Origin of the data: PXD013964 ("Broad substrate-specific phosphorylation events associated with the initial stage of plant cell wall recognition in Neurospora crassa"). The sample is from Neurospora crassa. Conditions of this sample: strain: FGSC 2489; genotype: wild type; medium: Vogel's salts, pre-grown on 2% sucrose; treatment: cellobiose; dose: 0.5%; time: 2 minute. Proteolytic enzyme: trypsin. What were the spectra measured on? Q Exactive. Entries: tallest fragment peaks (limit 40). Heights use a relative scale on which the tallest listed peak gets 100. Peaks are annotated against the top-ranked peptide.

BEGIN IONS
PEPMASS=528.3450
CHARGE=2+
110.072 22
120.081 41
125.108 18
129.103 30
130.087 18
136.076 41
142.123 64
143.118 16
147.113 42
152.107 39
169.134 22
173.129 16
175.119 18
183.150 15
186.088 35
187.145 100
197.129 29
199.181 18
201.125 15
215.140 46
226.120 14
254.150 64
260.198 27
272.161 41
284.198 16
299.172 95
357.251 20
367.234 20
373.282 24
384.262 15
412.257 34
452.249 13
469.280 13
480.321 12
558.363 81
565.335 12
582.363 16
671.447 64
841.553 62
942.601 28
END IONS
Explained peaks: 129.103 is y1-18; 130.087 is y1-17; 147.113 is y1; 186.088 is internal GQ; 187.145 is a2; 197.129 is b2-18; 215.140 is b2; 254.150 is b3-18; 260.198 is y2; 272.161 is b3; 284.198 is internal GLI; 299.172 is internal IGQ; 367.234 is b4-18; 373.282 is y3; 412.257 is internal LIGQ; 480.321 is b5-18; 558.363 is y5; 671.447 is y6; 841.553 is y8; 942.601 is y9
Rank 1: LTGLIGQLIK (0.99)
Modified residues: none
Explained intensity: 66%
Backbone bonds with an ion: 8 of 9